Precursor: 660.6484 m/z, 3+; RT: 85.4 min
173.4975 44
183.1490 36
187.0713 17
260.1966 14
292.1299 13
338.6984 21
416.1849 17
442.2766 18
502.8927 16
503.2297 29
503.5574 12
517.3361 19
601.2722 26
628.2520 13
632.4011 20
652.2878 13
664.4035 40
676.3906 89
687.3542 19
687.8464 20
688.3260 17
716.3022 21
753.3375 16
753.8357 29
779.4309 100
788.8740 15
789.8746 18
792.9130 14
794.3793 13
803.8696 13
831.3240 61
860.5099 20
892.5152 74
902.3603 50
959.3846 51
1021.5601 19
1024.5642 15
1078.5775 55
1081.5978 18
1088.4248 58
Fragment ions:
187.0713 → internal-DA
260.1966 → y2
292.1299 → b6-H2O++
416.1849 → b4
517.3361 → y5
601.2722 → b6
664.4035 → y6
716.3022 → b7
779.4309 → y7
831.3240 → b8
892.5152 → y8
902.3603 → b9
959.3846 → b10
1021.5601 → y9
1078.5775 → y10
1088.4248 → b11
Possible sequences:
* RSGDGQDDAGELDFSGLLK (99%)
PTMs: none; Monoisotopic mass: 1978.9232 Da; Mass error: +0.1 ppm; Explained intensity: 54%; Measured neutral mass: 1978.923 Da

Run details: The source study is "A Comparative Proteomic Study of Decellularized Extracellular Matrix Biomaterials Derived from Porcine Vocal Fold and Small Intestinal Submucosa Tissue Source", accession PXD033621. The sample was obtained from Sus scrofa. Sample details: material: vocal fold; treatment: decellularized. The digesting enzyme was trypsin. Instrument: Orbitrap Fusion.